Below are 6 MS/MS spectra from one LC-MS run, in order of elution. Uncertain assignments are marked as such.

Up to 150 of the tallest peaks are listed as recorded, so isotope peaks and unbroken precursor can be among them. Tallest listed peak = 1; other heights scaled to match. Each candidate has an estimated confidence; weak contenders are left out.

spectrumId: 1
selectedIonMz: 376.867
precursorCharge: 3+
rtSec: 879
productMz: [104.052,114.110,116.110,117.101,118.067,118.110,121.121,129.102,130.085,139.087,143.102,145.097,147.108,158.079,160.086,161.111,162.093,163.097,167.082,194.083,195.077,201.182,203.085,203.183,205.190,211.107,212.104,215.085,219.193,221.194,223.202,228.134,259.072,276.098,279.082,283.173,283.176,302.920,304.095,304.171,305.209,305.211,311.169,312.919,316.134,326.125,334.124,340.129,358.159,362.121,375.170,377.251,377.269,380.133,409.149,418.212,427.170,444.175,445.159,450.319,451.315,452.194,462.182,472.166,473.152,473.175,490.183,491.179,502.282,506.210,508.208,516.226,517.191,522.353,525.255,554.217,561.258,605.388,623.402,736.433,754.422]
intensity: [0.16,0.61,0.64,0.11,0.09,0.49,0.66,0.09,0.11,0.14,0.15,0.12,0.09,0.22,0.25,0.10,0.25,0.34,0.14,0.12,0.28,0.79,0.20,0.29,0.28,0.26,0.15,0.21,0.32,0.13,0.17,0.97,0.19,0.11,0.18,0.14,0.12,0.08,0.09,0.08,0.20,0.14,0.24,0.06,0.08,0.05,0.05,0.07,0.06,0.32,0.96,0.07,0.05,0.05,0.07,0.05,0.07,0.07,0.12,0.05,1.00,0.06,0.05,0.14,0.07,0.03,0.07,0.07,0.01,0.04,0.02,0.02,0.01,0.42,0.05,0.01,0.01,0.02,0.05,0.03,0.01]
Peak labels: none made
ID: no reliable match

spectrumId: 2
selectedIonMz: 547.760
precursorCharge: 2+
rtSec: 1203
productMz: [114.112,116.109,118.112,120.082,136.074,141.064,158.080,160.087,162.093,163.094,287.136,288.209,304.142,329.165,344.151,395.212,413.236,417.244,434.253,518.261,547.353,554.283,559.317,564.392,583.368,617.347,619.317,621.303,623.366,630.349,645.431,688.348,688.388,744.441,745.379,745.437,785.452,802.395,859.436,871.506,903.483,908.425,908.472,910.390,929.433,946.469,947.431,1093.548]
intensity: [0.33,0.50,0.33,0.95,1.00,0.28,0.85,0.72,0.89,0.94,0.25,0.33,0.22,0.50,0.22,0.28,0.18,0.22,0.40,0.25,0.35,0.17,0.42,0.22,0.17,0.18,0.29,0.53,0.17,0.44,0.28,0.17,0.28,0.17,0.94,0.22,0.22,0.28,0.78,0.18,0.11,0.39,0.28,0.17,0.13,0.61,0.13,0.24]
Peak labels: none made
ID: unassigned

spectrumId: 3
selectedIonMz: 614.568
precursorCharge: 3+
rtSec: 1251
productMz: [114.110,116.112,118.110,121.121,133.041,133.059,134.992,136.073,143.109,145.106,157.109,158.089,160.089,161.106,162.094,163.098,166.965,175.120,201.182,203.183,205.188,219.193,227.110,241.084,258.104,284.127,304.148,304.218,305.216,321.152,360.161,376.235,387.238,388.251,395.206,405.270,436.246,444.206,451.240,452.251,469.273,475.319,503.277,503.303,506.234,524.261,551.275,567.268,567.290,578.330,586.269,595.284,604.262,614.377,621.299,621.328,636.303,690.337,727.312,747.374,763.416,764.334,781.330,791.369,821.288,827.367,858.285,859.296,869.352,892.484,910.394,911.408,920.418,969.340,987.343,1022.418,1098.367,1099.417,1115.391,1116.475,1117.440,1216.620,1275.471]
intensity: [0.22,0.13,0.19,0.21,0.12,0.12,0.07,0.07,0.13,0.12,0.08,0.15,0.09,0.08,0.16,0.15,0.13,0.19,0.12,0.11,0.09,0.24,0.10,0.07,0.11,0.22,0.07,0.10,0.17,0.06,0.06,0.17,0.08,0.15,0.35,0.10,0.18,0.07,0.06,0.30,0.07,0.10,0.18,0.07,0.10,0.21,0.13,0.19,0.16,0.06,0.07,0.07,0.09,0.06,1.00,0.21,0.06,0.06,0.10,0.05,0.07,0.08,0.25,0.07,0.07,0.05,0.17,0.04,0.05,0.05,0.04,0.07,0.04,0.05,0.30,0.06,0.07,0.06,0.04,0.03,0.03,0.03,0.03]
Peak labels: none made
ID: not identified

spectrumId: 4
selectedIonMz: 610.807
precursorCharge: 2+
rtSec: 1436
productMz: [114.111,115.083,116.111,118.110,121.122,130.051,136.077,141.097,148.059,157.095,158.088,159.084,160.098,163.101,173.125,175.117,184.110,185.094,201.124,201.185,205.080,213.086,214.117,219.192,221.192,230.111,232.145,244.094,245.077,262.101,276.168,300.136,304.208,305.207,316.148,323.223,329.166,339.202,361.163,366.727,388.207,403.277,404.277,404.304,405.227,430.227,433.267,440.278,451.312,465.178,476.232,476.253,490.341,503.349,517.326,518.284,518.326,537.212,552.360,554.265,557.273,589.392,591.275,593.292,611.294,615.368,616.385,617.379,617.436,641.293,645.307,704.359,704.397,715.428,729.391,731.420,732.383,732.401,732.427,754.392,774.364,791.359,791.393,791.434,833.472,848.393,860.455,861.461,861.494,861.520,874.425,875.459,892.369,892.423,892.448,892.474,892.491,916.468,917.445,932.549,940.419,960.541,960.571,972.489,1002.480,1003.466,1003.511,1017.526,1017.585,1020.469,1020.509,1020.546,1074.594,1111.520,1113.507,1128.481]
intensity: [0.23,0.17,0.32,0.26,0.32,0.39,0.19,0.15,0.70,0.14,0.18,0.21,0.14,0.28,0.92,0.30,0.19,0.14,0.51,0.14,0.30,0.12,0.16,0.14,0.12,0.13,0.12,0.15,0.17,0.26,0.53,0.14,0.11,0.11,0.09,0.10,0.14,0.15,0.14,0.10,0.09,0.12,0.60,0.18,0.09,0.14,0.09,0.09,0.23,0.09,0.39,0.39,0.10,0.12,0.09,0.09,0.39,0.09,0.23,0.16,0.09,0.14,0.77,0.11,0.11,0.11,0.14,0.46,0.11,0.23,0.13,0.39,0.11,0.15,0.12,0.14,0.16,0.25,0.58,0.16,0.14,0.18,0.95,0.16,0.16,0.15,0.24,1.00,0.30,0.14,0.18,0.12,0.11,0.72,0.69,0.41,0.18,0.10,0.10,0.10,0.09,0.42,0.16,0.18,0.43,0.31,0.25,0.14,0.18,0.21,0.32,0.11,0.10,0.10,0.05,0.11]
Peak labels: none made
ID: not identified

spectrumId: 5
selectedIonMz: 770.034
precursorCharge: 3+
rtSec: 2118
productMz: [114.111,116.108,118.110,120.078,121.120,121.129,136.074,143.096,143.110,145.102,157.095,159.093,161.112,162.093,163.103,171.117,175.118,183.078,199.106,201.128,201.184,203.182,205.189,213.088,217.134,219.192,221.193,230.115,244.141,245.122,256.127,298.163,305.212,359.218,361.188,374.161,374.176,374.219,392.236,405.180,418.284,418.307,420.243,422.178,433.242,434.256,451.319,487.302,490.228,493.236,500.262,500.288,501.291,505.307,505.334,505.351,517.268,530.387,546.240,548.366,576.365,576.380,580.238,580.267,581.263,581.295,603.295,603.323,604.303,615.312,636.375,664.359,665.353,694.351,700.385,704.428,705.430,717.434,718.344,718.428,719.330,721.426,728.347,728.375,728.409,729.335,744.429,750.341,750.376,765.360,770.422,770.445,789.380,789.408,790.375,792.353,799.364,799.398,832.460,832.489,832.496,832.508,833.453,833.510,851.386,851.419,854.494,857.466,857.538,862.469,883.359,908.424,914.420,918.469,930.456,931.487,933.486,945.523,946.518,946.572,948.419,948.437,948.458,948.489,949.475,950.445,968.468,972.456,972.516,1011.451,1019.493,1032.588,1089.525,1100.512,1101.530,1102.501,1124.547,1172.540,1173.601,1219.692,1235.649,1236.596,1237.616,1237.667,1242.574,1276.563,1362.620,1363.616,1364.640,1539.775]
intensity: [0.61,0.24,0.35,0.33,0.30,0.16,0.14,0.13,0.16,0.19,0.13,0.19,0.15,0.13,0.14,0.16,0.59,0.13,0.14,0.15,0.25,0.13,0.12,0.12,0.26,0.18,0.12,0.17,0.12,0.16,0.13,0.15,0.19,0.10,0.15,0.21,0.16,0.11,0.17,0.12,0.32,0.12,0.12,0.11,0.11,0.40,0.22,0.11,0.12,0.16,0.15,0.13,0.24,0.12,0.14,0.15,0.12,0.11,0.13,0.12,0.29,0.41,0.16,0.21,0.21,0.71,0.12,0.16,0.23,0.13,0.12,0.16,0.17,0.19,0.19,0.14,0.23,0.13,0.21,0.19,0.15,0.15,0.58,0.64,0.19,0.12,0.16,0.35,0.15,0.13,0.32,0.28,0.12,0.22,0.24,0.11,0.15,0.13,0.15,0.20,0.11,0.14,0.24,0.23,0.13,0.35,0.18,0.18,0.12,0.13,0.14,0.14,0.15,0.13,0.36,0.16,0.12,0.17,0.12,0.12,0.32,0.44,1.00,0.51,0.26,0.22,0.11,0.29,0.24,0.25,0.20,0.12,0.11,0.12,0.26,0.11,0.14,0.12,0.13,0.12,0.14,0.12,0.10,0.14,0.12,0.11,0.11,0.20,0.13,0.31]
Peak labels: 175.118 is y1 +R | 422.178 is y3 +SC[Carbamidomethyl] | 750.341 is y7 | 851.419 is y8 +T | 948.458 is y9 +P | 604.303 is y12++ +AST | 434.256 is b1 +[iTRAQ8plex]-E | 581.295 is b2 +M[Oxidation] | 728.347 is b3 +F | 1101.530 is b6 +PFE | 1172.540 is b7 +A | 930.456 is y9-H2O | 664.359 is b3-CH4SO | 305.212 is intact tag | 114.111 is reporter | 116.108 is reporter | 118.110 is reporter | 121.120 is reporter
ID: [iTRAQ8plex]-EM[Oxidation]FPFEASTPTGISASC[Carbamidomethyl]R, fairly confident

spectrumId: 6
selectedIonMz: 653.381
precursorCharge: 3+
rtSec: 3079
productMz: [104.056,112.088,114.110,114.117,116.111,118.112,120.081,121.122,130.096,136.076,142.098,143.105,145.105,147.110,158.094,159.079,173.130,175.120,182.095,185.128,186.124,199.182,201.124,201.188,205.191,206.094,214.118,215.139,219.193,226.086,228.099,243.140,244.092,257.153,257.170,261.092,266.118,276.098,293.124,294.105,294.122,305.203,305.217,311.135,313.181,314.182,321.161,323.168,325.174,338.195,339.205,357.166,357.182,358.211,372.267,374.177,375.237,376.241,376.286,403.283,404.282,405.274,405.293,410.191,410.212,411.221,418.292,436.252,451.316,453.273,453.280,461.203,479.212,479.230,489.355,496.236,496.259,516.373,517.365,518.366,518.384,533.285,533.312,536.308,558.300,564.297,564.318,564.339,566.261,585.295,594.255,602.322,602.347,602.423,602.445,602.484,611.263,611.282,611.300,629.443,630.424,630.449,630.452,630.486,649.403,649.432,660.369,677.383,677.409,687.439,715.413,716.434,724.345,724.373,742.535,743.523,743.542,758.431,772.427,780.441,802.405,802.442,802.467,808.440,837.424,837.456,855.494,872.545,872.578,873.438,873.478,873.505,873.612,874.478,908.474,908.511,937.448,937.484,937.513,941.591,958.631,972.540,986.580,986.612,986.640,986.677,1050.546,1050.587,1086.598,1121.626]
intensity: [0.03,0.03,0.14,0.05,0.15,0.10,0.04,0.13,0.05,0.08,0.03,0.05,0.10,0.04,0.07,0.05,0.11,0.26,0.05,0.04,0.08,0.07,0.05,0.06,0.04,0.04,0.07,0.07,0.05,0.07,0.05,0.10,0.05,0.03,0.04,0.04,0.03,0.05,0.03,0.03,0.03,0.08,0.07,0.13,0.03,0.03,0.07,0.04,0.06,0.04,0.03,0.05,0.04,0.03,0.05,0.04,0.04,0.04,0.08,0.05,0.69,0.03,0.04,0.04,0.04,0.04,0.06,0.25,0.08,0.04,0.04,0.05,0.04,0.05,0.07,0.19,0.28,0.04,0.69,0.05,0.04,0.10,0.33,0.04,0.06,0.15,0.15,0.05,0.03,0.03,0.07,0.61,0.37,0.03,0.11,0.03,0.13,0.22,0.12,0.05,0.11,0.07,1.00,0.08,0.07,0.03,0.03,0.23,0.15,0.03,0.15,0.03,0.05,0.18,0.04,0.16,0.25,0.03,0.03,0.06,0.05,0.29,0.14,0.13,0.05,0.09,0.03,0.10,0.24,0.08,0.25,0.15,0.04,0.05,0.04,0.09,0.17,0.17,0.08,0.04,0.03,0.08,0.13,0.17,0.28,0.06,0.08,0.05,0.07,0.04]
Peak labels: none made
ID: unknown

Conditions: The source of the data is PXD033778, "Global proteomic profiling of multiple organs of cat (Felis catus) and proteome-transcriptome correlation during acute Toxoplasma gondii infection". The sample analysed here came from Felis catus. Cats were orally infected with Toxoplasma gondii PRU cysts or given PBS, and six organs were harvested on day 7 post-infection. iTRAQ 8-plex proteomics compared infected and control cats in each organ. Recorded for this sample: time: 7 days post-infection. Proteins were subjected to digestion with trypsin. Acquisition instrument: TripleTOF 5600.